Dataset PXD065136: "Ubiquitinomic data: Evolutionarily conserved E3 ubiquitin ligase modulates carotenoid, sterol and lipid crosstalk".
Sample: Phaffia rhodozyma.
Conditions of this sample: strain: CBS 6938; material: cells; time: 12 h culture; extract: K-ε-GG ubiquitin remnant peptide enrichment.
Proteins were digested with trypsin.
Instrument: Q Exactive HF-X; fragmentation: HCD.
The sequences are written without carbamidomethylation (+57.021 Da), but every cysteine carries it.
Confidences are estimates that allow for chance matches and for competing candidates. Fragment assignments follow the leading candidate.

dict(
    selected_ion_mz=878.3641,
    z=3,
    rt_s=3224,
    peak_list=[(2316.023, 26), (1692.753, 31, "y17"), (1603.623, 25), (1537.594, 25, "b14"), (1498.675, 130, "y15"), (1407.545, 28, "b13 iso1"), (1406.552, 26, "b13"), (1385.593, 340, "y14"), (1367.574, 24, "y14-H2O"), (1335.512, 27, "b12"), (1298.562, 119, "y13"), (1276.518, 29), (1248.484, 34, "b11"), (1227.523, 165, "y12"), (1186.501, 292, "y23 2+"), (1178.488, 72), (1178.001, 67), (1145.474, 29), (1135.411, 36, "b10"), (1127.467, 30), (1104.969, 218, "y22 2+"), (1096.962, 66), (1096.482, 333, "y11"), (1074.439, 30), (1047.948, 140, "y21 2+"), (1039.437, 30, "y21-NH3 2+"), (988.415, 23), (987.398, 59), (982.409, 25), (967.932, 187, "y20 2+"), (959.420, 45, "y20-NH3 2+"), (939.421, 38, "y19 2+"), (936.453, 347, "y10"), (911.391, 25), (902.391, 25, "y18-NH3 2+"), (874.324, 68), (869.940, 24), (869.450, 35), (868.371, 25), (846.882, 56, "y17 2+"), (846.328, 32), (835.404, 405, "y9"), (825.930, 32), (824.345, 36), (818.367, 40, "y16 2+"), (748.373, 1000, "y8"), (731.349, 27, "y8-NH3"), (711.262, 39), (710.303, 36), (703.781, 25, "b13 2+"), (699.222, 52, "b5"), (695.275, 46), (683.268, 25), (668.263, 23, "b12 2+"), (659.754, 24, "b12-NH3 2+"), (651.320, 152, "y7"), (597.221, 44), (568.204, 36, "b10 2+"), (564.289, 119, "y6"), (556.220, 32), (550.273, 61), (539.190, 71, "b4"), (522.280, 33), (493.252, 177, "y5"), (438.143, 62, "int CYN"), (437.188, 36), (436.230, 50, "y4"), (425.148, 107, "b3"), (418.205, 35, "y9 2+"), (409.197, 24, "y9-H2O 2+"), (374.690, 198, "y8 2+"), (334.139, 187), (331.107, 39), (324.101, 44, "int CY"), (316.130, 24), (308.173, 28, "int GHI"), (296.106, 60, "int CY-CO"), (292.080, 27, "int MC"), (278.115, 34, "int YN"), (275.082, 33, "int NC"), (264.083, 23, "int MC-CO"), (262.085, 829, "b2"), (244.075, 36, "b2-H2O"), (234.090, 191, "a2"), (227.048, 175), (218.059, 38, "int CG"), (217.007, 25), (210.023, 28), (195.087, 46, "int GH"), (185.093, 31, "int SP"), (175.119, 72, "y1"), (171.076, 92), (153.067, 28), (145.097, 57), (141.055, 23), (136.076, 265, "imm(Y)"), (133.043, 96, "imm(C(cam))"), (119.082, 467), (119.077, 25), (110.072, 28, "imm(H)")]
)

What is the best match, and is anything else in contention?
TCYNCGGQGHISAMCTSPSAGGGFR (0.99)